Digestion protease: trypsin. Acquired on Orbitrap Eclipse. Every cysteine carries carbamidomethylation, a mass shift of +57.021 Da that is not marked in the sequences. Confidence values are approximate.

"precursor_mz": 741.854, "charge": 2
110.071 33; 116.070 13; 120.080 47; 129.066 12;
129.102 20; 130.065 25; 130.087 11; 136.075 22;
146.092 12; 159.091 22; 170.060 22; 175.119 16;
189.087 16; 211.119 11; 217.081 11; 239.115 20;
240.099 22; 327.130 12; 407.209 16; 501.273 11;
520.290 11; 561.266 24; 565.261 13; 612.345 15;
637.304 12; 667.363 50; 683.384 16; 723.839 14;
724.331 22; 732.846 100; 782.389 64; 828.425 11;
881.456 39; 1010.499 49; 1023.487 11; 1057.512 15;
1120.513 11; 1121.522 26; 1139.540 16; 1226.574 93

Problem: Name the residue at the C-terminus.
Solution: R, that is, arginine.

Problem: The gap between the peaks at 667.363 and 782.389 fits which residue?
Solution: Gap 115.026: aspartate (D), residue mass 115.027.

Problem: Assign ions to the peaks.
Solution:
175.119 → y1+ +R
407.209 → y3+ +MT
520.290 → y4+ +L
667.363 → y5+ +F
782.389 → y6+ +D
881.456 → y7+ +V
1010.499 → y8+ +E
1139.540 → y9+ +E
1226.574 → y10+ +S
1121.522 → y9-H2O+
561.266 → y9-H2O++
239.115 → b2-H2O+
240.099 → b2-NH3+
327.130 → b3-NH3+
732.846 → precursor-H2O++
189.087 → int SE-CO
217.081 → int SE
120.080 → F immonium

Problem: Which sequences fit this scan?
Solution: QQSEEVDFLMTR (0.90)

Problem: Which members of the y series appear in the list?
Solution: y1, y3, y4, y5, y6, y7, y8, y9 and y10.

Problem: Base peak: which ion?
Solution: The m/z 732.846 peak is precursor-H2O++, meaning the whole peptide after loss of water.

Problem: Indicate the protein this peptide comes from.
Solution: XPA binding protein 2 family protein (TGME49_305240, A0A125YX83), residues 371 to 382.

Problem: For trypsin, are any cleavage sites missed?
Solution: No.